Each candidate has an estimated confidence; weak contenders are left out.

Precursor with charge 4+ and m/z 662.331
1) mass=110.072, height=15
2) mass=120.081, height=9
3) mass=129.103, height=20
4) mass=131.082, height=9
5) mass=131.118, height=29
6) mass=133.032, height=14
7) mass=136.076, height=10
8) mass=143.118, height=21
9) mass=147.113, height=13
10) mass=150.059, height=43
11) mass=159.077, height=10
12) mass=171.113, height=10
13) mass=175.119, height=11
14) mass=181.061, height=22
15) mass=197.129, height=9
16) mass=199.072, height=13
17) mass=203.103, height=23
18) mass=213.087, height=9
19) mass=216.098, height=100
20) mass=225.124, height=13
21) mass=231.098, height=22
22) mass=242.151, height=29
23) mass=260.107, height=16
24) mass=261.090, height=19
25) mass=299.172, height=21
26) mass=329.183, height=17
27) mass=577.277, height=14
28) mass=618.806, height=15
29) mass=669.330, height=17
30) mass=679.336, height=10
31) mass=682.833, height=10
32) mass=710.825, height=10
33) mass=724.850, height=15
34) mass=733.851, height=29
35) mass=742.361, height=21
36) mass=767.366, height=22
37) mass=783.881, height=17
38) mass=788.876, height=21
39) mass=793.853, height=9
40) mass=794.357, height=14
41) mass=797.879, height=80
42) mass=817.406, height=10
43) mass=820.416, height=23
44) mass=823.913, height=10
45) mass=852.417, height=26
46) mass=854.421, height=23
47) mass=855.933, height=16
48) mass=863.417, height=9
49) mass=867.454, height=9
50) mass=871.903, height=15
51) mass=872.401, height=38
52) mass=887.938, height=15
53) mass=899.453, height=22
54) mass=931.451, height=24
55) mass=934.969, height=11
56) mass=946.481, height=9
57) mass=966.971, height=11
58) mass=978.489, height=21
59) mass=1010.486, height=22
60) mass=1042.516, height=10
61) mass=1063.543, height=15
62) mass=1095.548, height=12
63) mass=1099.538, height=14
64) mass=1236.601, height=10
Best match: SQLQGLSASAGLLEQM[Oxidation]RHM[Oxidation]ETQAK
Match confidence: secure, 99%
Intensity explained: 41%
Organism: Homo sapiens
Peak identities: y1 +K (147.113) | y11(2+) (710.825) | y12(2+) +L (767.366) | y13(2+) +L (823.913) | y14(2+) +G (852.417) | y15(2+) +A (887.938) | y16(2+) +S (931.451) | y17(2+) +A (966.971) | y18(2+) +S (1010.486) | y20(2+) +GL (1095.548) | b2 +SQ (216.098) | b3 +L (329.183) | y1-18 (129.103) | y9-64 (1099.538) | y14-64(2+) (820.416) | y15-64(2+) (855.933) | y16-64(2+) (899.453) | y17-64(2+) (934.969) | y18-64(2+) (978.489) | y20-64(2+) (1063.543) | b2-17 (199.072) | AGL internal (242.151) | LQG internal (299.172) | H immonium (110.072)

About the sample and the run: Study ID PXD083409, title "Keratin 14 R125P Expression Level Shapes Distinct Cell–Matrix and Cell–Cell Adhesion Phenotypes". Organism: Homo sapiens. The sample: material: integrin adhesion complexes from keratinocytes; time: 72 h culture; extract: DTBP-crosslinked integrin adhesion complex isolation, in-gel trypsin digestion. The proteins were cleaved with trypsin. The spectra were recorded on Q Exactive HF.